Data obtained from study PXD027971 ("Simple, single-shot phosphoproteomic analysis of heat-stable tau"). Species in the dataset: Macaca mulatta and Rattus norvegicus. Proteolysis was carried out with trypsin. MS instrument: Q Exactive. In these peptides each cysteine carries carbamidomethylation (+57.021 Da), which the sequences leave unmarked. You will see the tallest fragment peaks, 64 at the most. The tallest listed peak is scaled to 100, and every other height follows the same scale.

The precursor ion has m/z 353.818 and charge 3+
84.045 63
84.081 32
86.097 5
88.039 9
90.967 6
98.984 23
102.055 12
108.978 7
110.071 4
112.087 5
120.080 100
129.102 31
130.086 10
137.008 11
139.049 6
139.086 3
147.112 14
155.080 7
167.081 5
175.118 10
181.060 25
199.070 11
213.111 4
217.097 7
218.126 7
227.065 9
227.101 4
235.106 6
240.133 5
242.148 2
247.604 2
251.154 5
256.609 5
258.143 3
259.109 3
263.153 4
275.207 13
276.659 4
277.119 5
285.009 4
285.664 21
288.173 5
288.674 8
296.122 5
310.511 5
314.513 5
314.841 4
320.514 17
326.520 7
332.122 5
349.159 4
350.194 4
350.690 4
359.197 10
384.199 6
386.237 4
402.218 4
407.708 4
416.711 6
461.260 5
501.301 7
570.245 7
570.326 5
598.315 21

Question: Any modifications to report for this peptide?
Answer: Modified: yes (phosphorylation on S4).

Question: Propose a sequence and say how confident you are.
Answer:
- EDFS(ph)PEKK: 0.99

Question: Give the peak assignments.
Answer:
84.045 immonium E-H2O
84.081 immonium K-NH3
88.039 immonium D
102.055 a1
120.080 immonium F
129.102 y1-H2O
130.086 y1-NH3
147.112 y1
227.065 b2-H2O
242.148 y4-H2O 2+
251.154 y4 2+
275.207 y2
285.664 y5-H3PO4 2+
359.197 y6-H3PO4 2+
386.237 y3-H2O
416.711 y7-H3PO4 2+
501.301 y4
570.326 y5-H3PO4

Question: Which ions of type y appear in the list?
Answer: y1, y2 and y4.

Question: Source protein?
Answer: Microtubule-associated protein 1B (Map1b, P15205, Rattus norvegicus), residues 1462 to 1469.

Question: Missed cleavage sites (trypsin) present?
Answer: After K7; 1 in total.

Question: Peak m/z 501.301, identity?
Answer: The ion at m/z 501.301 is y4, corresponding to the last 4 residues (PEKK), charge 1+.